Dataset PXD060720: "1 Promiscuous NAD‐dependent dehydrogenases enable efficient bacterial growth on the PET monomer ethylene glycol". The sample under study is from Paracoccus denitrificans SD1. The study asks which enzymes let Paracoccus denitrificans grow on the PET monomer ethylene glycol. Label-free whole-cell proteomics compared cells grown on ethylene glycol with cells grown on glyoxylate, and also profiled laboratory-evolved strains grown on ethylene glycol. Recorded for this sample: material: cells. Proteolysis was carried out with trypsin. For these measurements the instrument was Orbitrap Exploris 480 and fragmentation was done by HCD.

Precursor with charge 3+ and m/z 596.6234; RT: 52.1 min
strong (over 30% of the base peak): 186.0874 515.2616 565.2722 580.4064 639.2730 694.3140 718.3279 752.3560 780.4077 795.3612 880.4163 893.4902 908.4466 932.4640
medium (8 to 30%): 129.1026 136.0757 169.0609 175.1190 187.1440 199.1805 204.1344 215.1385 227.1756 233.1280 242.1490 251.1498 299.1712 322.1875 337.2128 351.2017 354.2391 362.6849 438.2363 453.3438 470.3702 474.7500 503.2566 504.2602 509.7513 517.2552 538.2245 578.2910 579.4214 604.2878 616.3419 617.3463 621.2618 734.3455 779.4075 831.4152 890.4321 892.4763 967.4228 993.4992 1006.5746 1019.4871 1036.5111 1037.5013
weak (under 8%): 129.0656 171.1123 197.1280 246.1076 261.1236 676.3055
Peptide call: LHDGDTLQLTENEFR
Assignment confidence: 99%
Runners-up: nothing close
Modified residues: none; Explained intensity: 45%; Protein match: Two component transcriptional regulator, winged helix family (Pden_0079, A1AY52); Location: 154-168; Species: Paracoccus denitrificans; Neutral mass: 1786.848 Da; Order taken from the database: L1-H2, D3-D5, N12-E13
Fragment matches: 175.1190 = y1 | 187.1440 = internal-TL-28 | 197.1280 = internal-TL-18 | 215.1385 = internal-TL | 242.1490 = internal-LQ | 251.1498 = b2 | 322.1875 = y2 | 509.7513 = y8-18^2+ | 538.2245 = b5 | 565.2722 = y4 | 621.2618 = b6-18 | 639.2730 = b6 | 676.3055 = y5-18 | 694.3140 = y5 | 734.3455 = b7-18 | 752.3560 = b7 | 795.3612 = y6 | 880.4163 = b8 | 890.4321 = y7-18 | 908.4466 = y7 | 993.4992 = b9 | 1019.4871 = y8-17 | 1036.5111 = y8